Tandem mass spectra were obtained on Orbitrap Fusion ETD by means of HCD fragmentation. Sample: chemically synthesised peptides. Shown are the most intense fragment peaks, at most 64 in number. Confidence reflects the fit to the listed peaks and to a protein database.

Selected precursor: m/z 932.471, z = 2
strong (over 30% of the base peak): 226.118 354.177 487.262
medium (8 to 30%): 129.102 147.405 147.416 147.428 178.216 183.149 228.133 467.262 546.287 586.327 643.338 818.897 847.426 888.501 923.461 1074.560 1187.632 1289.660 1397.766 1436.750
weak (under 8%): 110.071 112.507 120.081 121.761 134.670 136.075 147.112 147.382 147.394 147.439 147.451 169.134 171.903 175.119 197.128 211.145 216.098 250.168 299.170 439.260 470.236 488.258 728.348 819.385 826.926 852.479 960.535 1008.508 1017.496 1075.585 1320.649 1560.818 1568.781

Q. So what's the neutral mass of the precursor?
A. Mass (neutral) 1862.927 Da, computed as (m/z − 1.00728) × 2.

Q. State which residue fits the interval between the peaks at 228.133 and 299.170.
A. Gap 71.037: alanine (A), residue mass 71.037.

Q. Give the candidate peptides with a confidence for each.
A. GLGAEFSQNLNFVPSQR
Assignment confidence: high

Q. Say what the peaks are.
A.
immonium F: 120.081
int VP-28: 169.134
y1: 175.119
int VP: 197.128
int SQ: 216.098
b3: 228.133
b4: 299.170
y4-17: 470.236
y4: 487.262
y4 M+1: 488.258
y5: 586.327
y14(2+): 818.897
y14(2+) M+1: 819.385
y7: 847.426
precursor-18(2+): 923.461
y8: 960.535
b10: 1017.496
y9: 1074.560
y11: 1289.660
y12: 1436.750

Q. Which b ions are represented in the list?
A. b3, b4 and b10.

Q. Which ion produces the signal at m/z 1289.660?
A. Peak at m/z 1289.660, assigned y11: the last 11 residues (SQNLNFVPSQR), charge 1+.

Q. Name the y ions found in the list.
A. y1, y4, y5, y7, y8, y9, y11, y12 and y14.